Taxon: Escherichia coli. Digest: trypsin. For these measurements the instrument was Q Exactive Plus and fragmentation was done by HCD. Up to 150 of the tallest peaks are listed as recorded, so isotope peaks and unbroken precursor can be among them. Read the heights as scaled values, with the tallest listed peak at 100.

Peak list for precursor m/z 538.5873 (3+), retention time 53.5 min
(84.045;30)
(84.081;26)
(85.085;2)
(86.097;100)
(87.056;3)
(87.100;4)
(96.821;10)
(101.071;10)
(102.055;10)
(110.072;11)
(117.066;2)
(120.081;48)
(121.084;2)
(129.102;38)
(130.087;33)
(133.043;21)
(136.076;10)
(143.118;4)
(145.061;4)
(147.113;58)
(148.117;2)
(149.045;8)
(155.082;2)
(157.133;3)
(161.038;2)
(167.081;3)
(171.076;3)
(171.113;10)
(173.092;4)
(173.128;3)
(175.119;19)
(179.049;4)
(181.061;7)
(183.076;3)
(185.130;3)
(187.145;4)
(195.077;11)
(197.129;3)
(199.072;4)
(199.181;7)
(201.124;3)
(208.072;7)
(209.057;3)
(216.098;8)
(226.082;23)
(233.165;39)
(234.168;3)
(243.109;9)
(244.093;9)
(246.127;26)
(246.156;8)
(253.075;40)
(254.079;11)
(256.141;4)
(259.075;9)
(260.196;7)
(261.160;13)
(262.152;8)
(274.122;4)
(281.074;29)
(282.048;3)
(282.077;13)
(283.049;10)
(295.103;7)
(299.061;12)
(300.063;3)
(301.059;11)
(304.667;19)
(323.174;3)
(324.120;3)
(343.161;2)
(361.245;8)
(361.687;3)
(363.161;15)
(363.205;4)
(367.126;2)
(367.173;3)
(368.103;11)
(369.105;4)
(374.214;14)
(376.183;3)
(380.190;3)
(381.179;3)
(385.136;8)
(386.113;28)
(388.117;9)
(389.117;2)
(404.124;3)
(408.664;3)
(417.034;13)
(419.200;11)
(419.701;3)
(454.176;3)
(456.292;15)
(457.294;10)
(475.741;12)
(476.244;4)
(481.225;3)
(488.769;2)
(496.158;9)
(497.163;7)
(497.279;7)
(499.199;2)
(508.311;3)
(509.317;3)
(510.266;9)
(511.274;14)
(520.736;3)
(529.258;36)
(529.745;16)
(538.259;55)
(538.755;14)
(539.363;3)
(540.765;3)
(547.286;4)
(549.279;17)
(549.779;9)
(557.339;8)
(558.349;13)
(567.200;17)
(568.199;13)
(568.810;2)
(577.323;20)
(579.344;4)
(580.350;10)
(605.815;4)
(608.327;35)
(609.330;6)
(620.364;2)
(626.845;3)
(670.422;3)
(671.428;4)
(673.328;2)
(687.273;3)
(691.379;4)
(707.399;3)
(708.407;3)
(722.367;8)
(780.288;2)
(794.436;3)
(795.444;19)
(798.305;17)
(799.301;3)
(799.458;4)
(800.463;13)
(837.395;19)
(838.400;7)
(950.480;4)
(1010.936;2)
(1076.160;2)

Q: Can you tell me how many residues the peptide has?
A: Peptide length = 13 residues.

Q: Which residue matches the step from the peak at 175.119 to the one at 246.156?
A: gap=71.037; residue=alanine (A); residue mass=71.037

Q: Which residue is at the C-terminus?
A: R, that is, arginine.

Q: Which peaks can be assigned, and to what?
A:
175.119,y1 +R
246.156,y2 +A
374.214,y3 +Q
511.274,y4 +H
256.141,y4++
608.327,y5 +P
304.667,y5++
722.367,y6 +N
361.687,y6++
837.395,y7 +D
419.200,y7++
950.480,y8 +L
475.741,y8++
549.279,y9++ +F
605.815,y10++ +I
244.093,b2 +EN
404.124,b3 +C[Carbamidomethyl]
540.765,y9-NH3++
226.082,b2-H2O
386.113,b3-H2O
499.199,b4-H2O
102.055,a1
216.098,a2
343.161,LDN internal
84.045,imm(E-H2O)
86.097,imm(L/I)
87.056,imm(N)
101.071,imm(Q)
110.072,imm(H)
120.081,imm(F)
133.043,imm(C(cam))
87.100,imm(L/I) isotope
121.084,imm(F) isotope
419.701,y7++ isotope
476.244,y8++ isotope
549.779,y9++ isotope
609.330,y5 isotope
838.400,y7 isotope

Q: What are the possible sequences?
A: ENC[Carbamidomethyl]IFLDNPHQAR 99%